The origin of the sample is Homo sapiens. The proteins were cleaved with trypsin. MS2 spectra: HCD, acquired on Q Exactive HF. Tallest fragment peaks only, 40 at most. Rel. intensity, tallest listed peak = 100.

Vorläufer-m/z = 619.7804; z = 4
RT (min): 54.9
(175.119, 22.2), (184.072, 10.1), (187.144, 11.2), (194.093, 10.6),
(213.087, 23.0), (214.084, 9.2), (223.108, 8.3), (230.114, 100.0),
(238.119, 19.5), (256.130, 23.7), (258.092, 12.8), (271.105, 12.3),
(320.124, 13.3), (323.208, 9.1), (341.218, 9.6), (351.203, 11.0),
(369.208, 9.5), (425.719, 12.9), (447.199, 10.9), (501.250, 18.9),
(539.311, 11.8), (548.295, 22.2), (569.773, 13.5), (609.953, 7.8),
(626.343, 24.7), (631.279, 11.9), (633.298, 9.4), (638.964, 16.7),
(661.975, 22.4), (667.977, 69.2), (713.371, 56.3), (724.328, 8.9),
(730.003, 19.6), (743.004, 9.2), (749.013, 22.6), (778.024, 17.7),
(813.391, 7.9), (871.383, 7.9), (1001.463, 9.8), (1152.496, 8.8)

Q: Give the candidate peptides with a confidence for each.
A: SGSGWSSSRGPYESGSGHSSGLGHR
Assignment confidence: high, 99%

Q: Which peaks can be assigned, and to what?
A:
m/z 175.119: y1
m/z 214.084: b3-18
m/z 271.105: b4-18
m/z 425.719: y8^2
m/z 539.311: y5
m/z 569.773: y12^2
m/z 609.953: y18^3
m/z 626.343: y6
m/z 638.964: y19^3
m/z 667.977: y20^3
m/z 713.371: y7
m/z 730.003: y21^3
m/z 749.013: y22^3
m/z 778.024: y23^3
m/z 1001.463: y20^2

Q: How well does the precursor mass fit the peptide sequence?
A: The theoretical value, m/z 619.7801, yields a relative error of +0.5 ppm.

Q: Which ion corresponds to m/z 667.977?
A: Ion: y20^3. m/z: 667.977. Corresponds to the last 20 residues (SSSRGPYESGSGHSSGLGHR), charge 3+.